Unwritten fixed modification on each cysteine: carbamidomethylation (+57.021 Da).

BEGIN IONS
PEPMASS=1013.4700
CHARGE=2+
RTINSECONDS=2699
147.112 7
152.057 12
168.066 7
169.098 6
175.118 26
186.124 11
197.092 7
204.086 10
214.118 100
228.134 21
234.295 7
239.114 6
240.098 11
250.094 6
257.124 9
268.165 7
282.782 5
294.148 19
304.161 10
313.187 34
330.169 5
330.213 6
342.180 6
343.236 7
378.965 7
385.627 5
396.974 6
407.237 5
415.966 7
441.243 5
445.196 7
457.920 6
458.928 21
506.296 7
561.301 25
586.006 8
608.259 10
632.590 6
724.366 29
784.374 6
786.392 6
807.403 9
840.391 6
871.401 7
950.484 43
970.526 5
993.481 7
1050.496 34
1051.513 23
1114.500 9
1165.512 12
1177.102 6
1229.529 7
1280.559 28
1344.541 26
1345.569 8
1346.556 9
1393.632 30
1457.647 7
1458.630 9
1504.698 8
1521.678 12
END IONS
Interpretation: VNVQQIDDGWM[+15.9949]YGTVER (prob. 0.99)
Modified residues: oxidation on M11
Calculated mass: 2024.9262 Da
Mass error: -0.4 ppm
Backbone bonds with an ion: 12 of 16
Taxon: Homo sapiens
Peak assignments:
214.118 b2
313.187 b3
1050.496 y9-CH4SO
1393.632 y12-CH4SO
724.366 y6
1280.559 y11-CH4SO
175.118 y1
1344.541 y11
561.301 y5
186.124 a2
304.161 y2
807.403 y7-CH4SO
1114.500 y9
993.481 y8-CH4SO
871.401 y7
1457.647 y12
1229.529 y10
197.092 b2-NH3
342.180 internal NVQ
441.243 b4

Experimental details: The sample is from Homo sapiens. Sample details: material: lung tissue; clinical group: lung squamous cell carcinoma tumor; method: label-free LC-MS/MS, Q Exactive, basic reversed-phase fractionation; fraction: bRPLC fraction 05. Fragmentation by HCD.